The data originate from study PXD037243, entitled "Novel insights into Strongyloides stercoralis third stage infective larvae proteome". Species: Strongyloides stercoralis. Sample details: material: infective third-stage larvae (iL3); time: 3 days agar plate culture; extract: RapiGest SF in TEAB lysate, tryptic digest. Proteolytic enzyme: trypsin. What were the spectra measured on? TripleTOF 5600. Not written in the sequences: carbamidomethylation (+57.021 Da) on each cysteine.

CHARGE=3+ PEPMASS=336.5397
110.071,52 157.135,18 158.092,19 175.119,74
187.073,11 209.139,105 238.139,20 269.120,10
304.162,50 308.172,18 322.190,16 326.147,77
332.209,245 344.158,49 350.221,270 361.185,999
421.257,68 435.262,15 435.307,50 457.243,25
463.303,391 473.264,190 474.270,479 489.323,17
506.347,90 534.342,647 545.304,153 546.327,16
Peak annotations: imm. H = 110.07, y(1)-NH3+ = 158.09, y(1)+ = 175.12, GE internal = 187.07, a(2)+ = 209.14, y(2)+ = 304.16, b(3)-H2O+ = 332.21, y(3)-NH3+ = 344.16, b(3)+ = 350.22, y(3)+ = 361.19, a(4)+ = 435.31, y(4)-NH3+ = 457.24, b(4)+ = 463.30, y(4)+ = 474.27, a(5)+ = 506.35, b(5)+ = 534.34, y(5)+ = 545.30
Peptide: HVLLALGER 0.99
Molecular formula: C45H78N14O12
Share of listed intensity explained: 89%
Protein: EF-hand domain-containing protein (A0A0K0E289)
Position in protein: 105-113
Organism: Strongyloides stercoralis
Order not fixed by the main ion series: H1-L3